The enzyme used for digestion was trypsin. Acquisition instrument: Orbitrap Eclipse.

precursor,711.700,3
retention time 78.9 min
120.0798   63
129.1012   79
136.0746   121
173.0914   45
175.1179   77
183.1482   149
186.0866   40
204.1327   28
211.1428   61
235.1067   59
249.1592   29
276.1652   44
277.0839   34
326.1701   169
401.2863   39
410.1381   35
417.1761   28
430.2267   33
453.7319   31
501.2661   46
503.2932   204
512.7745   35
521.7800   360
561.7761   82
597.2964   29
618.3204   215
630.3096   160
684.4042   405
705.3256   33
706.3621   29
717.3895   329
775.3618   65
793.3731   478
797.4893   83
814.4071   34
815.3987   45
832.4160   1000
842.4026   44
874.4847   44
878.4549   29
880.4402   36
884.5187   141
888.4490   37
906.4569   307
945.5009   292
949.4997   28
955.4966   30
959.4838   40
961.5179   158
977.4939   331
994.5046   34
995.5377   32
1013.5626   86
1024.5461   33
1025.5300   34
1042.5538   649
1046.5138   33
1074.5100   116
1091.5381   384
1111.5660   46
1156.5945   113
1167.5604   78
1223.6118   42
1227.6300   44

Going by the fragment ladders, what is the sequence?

The precursor appears at m/z 711.700 with charge 3+; its neutral mass is 2132.078 Da.

From a start of water plus a proton (19.018), the y ions read from the C-terminal end:
y1 175.1179: +156.1001 = R
y2 276.1652: +101.0473 = T
y4 503.2932: +227.1280 = maybe A + R, or L/I + N, or Q + V; order not shown
y5 618.3204: +115.0272 = D
y6 717.3895: +99.0691 = V
y7 832.4160: +115.0265 = D
y8 945.5009: +113.0849 = L/I
y9 1042.5538: +97.0529 = P
y10 1156.5945: +114.0407 = N
y11 1227.6300: +71.0355 = A
Going from the last y ion to the whole peptide (MH+): 905.46 = a gap, left open

The b ladder begins at 1.007 (a proton) and is read from the N-terminus:
b? 430.2267: +429.2194 = a gap, left open
b? 501.2661: +71.0394 = A
b? 630.3096: +129.0435 = E
b? 793.3731: +163.0635 = Y
b? 906.4569: +113.0838 = L/I
b? 977.4939: +71.0370 = A
b? 1091.5381: +114.0442 = N

The steps fix {429.2194}AEYLANPLDVD{227.1280}TR, where a mass stands for residues that they leave open. Leu and Ile weigh the same, so both are written L.

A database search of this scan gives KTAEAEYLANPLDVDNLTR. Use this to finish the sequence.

429.2194 = KTAE (calculated 429.222)
227.1280 = NL (calculated 227.127)
Its calculated mass is 2132.075 Da, and the precursor gives 2132.078.

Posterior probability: 0.99
Ions assigned:
832.4160 → y7
1042.5538 → y9
793.3731 → b7
1091.5381 → b10
521.7800 → y9++
977.4939 → b9
717.3895 → y6
906.4569 → b8
945.5009 → y8
618.3204 → y5
503.2932 → y4
326.1701 → internal-PLD
630.3096 → b6
183.1482 → internal-PL-CO
136.0746 → imm. Y
1074.5100 → b10-NH3
1156.5945 → y10
175.1179 → y1
775.3618 → b7-H2O
211.1428 → internal-PL
501.2661 → b5
173.0914 → internal-TA
276.1652 → y2
1227.6300 → y11
186.0866 → internal-AN
959.4838 → b9-H2O
888.4490 → b8-H2O
512.7745 → y9-H2O++
1025.5300 → y9-NH3
814.4071 → y7-H2O
1024.5461 → y9-H2O
430.2267 → b4
453.7319 → b8++
949.4997 → a9